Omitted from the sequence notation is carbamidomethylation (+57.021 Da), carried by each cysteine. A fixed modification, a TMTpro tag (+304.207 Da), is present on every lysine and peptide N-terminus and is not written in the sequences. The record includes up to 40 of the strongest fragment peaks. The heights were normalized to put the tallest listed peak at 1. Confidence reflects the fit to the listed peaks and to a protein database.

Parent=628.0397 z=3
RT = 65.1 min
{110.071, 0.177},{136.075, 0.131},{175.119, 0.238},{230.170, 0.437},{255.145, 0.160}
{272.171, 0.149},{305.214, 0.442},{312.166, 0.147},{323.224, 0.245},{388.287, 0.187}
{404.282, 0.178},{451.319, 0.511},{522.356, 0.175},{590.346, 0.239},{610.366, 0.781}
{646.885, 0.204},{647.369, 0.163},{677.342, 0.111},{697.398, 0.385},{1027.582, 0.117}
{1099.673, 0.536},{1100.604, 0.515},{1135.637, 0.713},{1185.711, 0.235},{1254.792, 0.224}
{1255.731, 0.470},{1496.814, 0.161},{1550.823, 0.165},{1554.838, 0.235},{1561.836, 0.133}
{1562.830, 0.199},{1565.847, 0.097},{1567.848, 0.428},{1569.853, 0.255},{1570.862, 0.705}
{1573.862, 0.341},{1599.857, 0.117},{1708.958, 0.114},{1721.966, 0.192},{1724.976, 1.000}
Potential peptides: {"GLDYKPIQSPR": "probable, 90%"}
Modified residues: only the fixed ones; Calculated monoisotopic mass: 1881.0969 Da; Matched intensity: 18%; Bonds covered: 4 of 10; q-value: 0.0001; Observed mass: 1881.097 Da
Fragment annotation:
305.214 intact tag
697.398 y(6)+
590.346 b(3)+
175.119 y(1)+
1185.711 b(5)+
646.885 y(8)++
255.145 y(2)-NH3+
272.171 y(2)+
136.075 imm. Y

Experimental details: The sample was taken from Mus musculus. Experimental condition: material: chondrocytes; extract: total protein (unenriched); fraction: 12. The protein sample was treated with trypsin for digestion. Acquired on Orbitrap Fusion Lumos.